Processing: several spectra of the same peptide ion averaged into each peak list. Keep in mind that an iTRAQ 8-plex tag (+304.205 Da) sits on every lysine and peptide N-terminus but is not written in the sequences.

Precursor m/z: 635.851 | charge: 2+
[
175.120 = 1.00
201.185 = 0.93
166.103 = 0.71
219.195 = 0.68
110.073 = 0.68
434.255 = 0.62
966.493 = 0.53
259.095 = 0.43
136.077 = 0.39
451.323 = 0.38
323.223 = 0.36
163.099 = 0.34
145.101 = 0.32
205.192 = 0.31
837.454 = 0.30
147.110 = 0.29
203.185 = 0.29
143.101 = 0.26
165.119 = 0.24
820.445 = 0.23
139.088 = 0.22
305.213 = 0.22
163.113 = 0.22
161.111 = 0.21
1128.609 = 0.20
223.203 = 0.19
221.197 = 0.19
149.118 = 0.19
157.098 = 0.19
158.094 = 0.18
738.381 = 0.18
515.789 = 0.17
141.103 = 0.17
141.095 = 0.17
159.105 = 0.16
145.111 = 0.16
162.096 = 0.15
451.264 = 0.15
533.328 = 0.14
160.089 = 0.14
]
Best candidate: EVASEYLR, firm, 99%
Mods: only the fixed ones
Explained intensity: 26%
From protein: Single-stranded DNA-binding protein (ssb, P0AGE0)
Location: 66-73
Order not shown by the fragments: A3-E5, Y6-L7
Fragment annotation: y1 at 175.12, b1 at 434.26, Imm-Y at 136.08, y7 at 837.45, b5 at 820.45, intact tag at 305.21, y1-NH3 at 158.09, y6 at 738.38, y3 at 451.26, b2 at 533.33

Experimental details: The sample originates from Escherichia coli. Fragmentation used: HCD.